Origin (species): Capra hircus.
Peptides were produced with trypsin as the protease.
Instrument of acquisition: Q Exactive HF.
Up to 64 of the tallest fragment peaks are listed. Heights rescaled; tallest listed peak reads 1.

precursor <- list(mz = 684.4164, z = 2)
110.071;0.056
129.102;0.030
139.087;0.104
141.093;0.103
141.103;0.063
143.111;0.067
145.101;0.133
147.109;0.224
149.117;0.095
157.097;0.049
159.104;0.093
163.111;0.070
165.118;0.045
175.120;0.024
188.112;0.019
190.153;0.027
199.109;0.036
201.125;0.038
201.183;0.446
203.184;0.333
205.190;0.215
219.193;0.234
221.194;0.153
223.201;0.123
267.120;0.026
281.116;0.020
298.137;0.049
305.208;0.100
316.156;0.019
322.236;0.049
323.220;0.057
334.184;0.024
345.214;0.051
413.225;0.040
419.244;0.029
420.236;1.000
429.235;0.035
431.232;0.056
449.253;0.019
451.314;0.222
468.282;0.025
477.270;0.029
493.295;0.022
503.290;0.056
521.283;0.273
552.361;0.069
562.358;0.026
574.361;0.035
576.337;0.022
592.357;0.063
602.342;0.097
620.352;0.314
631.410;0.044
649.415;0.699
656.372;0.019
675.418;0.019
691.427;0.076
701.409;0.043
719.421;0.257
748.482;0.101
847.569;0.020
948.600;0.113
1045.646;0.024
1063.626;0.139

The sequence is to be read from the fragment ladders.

The neutral mass of the precursor (m/z 684.4164, 2+) is 1366.818 Da.

y series from the C-terminal end, starting value H2O + H+ (19.018):
y1 451.314: +432.296 = K(+304.21)
y2 552.361: +101.047 = T
y3 649.415: +97.054 = P
y4 748.482: +99.067 = V
y6 948.600: +200.118 = possibly L/I + S, or T + V (order not shown)
Whole peptide (MH+) minus the last y ion: 419.23 = tentatively D, after taking off the terminal +304.21

In the b series, reading runs from the N-terminus and begins at a proton (1.007):
b1 420.236: +419.229 = tentatively D, after taking off the terminal +304.21
b2 521.283: +101.047 = T
b3 620.352: +99.069 = V
b4 719.421: +99.069 = V
Mass difference, last b ion to MH+ minus H2O: 630.39 = a gap, left open

Reading, N- to C-terminus: [gap 419.229]TVVPTK[iTRAQ8plex] (unresolved stretches are given as masses).

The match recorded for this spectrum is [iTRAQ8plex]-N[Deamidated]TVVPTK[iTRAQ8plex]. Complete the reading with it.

419.229 = [iTRAQ8plex]-N[Deamidated] (calculated 419.232)
The peptide's calculated mass is 1366.828 Da.

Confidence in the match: 0.99
Fragment ions:
y1	451.314
y2	552.361
y3	649.415
y4	748.482
y6	948.600
b1	420.236
b2	521.283
b3	620.352
b4	719.421
y3-H2O	631.410
b3-H2O	602.342
b4-H2O	701.409
a2	493.295
a3	592.357
a4	691.427
prec-H2O 2+	675.418
whole tag	305.208